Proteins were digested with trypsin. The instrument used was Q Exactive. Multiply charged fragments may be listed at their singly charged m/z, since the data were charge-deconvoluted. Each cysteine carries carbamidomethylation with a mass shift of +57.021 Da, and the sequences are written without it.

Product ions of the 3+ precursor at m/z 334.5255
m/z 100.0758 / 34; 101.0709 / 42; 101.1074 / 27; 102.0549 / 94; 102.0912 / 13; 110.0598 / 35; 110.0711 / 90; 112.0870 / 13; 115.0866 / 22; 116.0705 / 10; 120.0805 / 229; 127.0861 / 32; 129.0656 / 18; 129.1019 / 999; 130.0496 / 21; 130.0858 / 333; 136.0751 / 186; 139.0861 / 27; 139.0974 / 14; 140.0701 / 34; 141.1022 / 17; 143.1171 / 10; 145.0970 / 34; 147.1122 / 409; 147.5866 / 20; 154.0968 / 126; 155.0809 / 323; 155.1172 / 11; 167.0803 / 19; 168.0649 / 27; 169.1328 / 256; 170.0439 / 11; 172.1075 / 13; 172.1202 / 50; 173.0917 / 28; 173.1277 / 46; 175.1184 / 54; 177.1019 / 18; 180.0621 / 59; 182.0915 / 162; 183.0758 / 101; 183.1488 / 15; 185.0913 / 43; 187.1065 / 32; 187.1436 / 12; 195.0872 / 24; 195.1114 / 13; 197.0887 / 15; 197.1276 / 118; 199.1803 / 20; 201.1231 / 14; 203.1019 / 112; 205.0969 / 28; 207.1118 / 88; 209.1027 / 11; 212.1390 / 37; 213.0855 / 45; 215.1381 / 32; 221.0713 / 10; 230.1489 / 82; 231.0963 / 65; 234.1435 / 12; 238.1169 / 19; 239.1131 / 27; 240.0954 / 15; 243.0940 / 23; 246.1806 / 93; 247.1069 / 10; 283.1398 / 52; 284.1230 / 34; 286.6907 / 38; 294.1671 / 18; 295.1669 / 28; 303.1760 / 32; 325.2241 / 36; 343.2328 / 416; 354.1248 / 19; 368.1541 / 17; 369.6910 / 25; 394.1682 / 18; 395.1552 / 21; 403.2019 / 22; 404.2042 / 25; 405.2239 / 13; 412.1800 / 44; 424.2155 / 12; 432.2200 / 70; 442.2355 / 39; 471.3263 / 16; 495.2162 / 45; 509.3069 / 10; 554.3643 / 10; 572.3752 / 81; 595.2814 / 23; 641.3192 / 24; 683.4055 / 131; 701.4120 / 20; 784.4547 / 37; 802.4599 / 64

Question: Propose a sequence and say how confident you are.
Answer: QATETKPVK
Confidence: 0.99
Runners-up: none

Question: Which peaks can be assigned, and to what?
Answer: 147.1122 [y(1)]; 246.1806 [y(2)]; 343.2328 [y(3)]; 172.1202 [y(3)(2+)]; 471.3263 [y(4)]; 572.3752 [y(5)]; 286.6907 [y(5)(2+)]; 701.4120 [y(6)]; 802.4599 [y(7)]; 129.1019 [y(1)-H2O]; 130.0858 [y(1)-NH3]; 325.2241 [y(3)-H2O]; 554.3643 [y(5)-H2O]; 683.4055 [y(6)-H2O]; 784.4547 [y(7)-H2O]; 182.0915 [b(2)-H2O]; 183.0758 [b(2)-NH3]; 283.1398 [b(3)-H2O]; 284.1230 [b(3)-NH3]; 412.1800 [b(4)-H2O]; 641.3192 [b(6)-H2O]; 369.6910 [b(7)-H2O(2+)]; 101.0709 [a(1)]; 172.1075 [a(2)]; 101.1074 [immonium K]; 102.0549 [immonium E]